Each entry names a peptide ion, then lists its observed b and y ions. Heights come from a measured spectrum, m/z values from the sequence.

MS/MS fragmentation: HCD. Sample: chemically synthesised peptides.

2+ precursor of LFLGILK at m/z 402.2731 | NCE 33
147.113 | 245 = y1,
260.197 | 759 = y2,
261.160 | 295 = b2,
430.302 | 555 = y4,
543.386 | 1000 = y5,
690.455 | 645 = y6

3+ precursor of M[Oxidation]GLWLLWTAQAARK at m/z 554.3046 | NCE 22
147.113 | 22 = y1,
205.064 | 132 = b2,
318.148 | 286 = b3,
322.696 | 30 = y6++,
373.219 | 46 = y7++,
374.251 | 16 = y3,
445.288 | 12 = y4,
466.259 | 121 = y8++,
504.228 | 50 = b4,
522.801 | 166 = y9++,
573.347 | 47 = y5,
579.343 | 243 = y10++,
617.312 | 35 = b5,
644.384 | 59 = y6,
672.383 | 1000 = y11++,
728.925 | 181 = y12++,
730.396 | 53 = b6,
745.432 | 40 = y7,
757.436 | 207 = y13++,
916.475 | 12 = b7,
931.511 | 17 = y8

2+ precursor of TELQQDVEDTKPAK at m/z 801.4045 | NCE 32
147.113 | 95 = y1,
218.150 | 81 = y2,
231.098 | 1000 = b2,
315.203 | 783 = y3,
344.182 | 223 = b3,
443.298 | 125 = y4,
472.240 | 117 = b4,
544.345 | 334 = y5,
565.788 | 44 = y10++,
600.299 | 61 = b5,
629.817 | 84 = y11++,
659.372 | 143 = y6,
686.359 | 280 = y12++,
715.326 | 75 = b6,
750.881 | 26 = y13++,
788.415 | 329 = y7,
814.394 | 43 = b7,
887.483 | 272 = y8,
1002.510 | 498 = y9,
1058.464 | 26 = b9,
1130.569 | 474 = y10,
1258.627 | 219 = y11,
1371.711 | 94 = y12